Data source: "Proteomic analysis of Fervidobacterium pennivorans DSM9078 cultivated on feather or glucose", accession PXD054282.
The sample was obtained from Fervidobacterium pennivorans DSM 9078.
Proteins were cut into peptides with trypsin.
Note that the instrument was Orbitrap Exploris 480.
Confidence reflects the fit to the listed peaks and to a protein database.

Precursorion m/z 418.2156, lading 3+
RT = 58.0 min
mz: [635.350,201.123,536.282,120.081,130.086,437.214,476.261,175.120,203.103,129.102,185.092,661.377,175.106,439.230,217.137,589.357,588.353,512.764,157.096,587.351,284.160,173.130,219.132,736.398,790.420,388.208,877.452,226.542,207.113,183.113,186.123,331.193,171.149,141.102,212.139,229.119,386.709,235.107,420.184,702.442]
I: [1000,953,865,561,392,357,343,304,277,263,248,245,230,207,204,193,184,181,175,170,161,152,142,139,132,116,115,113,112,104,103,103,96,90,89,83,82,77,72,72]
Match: DLFSEGKGPFR
Confidence in the match: firm
Precursor error: +0.1 ppm
Backbone bonds with an ion: 6 of 10
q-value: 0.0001
Source protein: Urocanate hydratase (hutU, H9UEG2)
Observed mass: 1251.625 Da
Order not fixed by the main ion series: D1-L2, G6-K7, G8-F10
Peak labels: 120.081 immonium F; 175.120 y(1); 201.123 a(2); 229.119 b(2); 331.193 y(6)^2; 386.709 y(7)-18^2; 439.230 y(8)^2; 476.261 y(4); 512.764 y(9)^2; 661.377 y(6); 790.420 y(7); 877.452 y(8)